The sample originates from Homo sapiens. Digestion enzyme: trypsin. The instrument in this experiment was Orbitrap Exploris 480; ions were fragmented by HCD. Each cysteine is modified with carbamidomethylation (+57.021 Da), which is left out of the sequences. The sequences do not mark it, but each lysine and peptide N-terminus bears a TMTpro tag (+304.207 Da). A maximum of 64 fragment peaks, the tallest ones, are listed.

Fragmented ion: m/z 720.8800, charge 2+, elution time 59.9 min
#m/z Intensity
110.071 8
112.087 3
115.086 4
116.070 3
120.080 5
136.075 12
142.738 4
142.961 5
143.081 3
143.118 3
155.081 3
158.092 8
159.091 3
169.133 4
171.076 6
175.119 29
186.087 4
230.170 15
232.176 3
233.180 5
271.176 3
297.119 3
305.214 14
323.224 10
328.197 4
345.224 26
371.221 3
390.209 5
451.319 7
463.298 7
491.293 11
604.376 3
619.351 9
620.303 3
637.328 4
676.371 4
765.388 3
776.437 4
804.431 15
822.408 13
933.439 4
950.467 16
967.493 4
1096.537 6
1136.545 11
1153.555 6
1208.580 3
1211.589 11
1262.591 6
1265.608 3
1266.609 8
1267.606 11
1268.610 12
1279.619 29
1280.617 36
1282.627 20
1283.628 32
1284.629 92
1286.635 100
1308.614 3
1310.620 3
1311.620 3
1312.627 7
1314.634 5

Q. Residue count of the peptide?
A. Residues: 9.

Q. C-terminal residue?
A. Arginine (R)

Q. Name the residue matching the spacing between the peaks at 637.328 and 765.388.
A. Here the gap is 128.060, a match for glutamine (Q) with its residue mass of 128.059.

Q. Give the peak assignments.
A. 175.119 (y1 +R), 345.224 (y3 +GL), 637.328 (y5 +YE), 765.388 (y6 +Q), 822.408 (y7 +G), 950.467 (y8 +Q), 491.293 (b1 +W), 619.351 (b2 +Q), 676.371 (b3 +G), 804.431 (b4 +Q), 967.493 (b5 +Y), 1096.537 (b6 +E), 1153.555 (b7 +G), 158.092 (y1-NH3), 271.176 (y2-NH3), 328.197 (y3-NH3), 620.303 (y5-NH3), 933.439 (y8-NH3), 463.298 (a1), 776.437 (a4), 112.087 (immonium R-NH3), 136.075 (immonium Y), 159.091 (immonium W), 305.214 (tag ion)

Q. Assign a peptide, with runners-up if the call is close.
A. WQGQYEGLR, high, 99%